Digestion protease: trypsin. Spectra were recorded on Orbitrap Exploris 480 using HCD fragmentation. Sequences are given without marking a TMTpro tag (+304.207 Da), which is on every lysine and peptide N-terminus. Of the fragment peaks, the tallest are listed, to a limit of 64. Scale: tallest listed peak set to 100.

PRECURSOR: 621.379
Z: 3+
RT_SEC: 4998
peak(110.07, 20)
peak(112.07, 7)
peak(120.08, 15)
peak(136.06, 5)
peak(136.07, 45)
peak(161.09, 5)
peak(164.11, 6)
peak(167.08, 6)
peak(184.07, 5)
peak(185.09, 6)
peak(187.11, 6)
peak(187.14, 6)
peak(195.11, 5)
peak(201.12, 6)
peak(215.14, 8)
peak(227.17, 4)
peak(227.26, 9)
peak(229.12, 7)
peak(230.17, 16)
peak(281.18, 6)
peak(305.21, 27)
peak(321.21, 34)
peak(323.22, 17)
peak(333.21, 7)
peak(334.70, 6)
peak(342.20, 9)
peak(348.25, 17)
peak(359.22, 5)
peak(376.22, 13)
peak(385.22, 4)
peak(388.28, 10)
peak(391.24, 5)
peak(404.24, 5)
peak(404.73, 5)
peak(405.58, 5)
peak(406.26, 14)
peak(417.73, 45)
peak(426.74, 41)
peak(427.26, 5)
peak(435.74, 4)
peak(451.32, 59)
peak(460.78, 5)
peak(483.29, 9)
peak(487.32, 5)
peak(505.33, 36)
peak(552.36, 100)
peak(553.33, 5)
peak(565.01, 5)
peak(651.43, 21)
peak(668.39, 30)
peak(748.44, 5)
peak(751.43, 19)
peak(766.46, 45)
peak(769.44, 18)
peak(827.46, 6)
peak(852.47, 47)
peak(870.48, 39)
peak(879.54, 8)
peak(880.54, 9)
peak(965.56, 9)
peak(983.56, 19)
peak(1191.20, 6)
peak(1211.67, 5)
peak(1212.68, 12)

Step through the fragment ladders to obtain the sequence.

Precursor m/z = 621.379, charge = 3+, neutral mass = 1861.115 Da.

y series (read from the C-terminus; start 19.018, water plus a proton):
y1 451.32: +432.30 = K(+304.21)
y2 552.36: +101.04 = T
y3 651.43: +99.07 = V
y4 766.46: +115.03 = D
y5 879.54: +113.08 = L/I
Subtracting the last y ion from MH+: 982.58 = a gap (residues unknown)

b series, read from the N-terminus, starting from a proton (1.007):
b1 406.26: +405.25 = T with the terminal +304.21
b2 505.33: +99.07 = V
b3 668.39: +163.06 = Y
b4 769.44: +101.05 = T
b5 870.48: +101.04 = T
b6 983.56: +113.08 = L/I
b8 1211.67: +228.11 = a gap that fits D + L/I, or E + V, or M + P (order open)
From the last b ion to the whole peptide (MH+ - H2O): 632.44 = a gap (residues unknown)

Answer: the peptide is TVYTTLIDVTK, with calculated mass 1861.106 Da. The ladders do not distinguish L from I.

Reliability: confident
Assigned peaks:
Imm-Y 136.07
TL-28 internal 187.14
VT internal 201.12
TL internal 215.14
LI internal 227.17
ID internal 229.12
tag ion 305.21
LID internal 342.20
b1 406.26
y1 451.32
b2-18 487.32
b2 505.33
y2 552.36
y3 651.43
b3 668.39
y4-18 748.44
b4-18 751.43
y4 766.46
b4 769.44
b5-18 852.47
b5 870.48
y5 879.54
b6-18 965.56
b6 983.56
b8 1211.67